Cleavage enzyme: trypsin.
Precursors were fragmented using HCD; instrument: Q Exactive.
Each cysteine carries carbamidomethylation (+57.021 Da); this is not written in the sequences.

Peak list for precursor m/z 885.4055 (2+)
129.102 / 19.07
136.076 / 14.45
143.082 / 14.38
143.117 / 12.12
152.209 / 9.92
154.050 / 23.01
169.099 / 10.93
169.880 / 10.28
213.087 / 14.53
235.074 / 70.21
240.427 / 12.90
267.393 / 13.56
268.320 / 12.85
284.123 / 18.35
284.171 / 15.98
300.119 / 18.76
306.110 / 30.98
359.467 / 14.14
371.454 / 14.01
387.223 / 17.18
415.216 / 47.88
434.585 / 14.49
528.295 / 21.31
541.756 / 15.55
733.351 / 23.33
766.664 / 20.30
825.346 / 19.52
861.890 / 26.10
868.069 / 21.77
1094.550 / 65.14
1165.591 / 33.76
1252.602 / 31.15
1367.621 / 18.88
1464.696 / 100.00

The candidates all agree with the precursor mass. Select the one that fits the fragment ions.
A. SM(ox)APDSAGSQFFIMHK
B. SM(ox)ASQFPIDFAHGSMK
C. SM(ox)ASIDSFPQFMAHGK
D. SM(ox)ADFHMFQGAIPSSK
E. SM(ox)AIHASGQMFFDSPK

A, i.e. SM(ox)APDSAGSQFFIMHK. Matches among the b and y ions: 10 for A, 3 for B, 3 for C, 3 for D and 3 for E.

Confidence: 0.99
Ion assignments:
  129.10 y1-H2O
  169.10 AP internal
  213.09 PD internal
  235.07 b2
  284.12 APD internal
  284.17 y2
  300.12 PDS internal
  306.11 b3
  415.22 y3
  528.30 y4
  1094.55 y9
  1165.59 y10
  1252.60 y11
  1367.62 y12
  1464.70 y13